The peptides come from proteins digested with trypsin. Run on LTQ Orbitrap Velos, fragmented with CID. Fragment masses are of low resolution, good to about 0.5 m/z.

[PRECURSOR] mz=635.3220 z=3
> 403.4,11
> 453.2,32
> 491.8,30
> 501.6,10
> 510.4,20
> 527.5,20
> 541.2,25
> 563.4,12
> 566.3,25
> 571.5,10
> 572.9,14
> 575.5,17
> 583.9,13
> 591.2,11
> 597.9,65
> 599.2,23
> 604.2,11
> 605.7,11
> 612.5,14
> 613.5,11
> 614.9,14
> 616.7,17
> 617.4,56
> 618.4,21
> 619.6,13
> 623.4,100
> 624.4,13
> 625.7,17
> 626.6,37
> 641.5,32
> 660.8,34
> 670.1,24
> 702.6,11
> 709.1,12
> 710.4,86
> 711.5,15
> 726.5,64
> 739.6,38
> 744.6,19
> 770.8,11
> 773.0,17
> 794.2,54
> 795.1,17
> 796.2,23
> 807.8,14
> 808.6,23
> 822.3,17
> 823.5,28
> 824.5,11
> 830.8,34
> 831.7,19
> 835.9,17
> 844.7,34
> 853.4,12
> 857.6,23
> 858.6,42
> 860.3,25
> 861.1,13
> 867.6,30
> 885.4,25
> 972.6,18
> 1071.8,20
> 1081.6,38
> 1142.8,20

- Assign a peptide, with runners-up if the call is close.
  1. AVDYIHDAPVLSGIYDR | 0.99

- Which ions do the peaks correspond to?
  y3: 453.2
b9 2+: 491.8
y9 2+: 510.4
y4: 566.3
b11 2+: 597.9
y5: 623.4
y5 13C: 624.4
b12 2+: 641.5
b13-H2O 2+: 660.8
b13 2+: 670.1
y6: 710.4
y6 13C: 711.5
b14 2+: 726.5
y7: 823.5
y7 13C: 824.5
y15 2+: 867.6
b8: 885.4
b10: 1081.6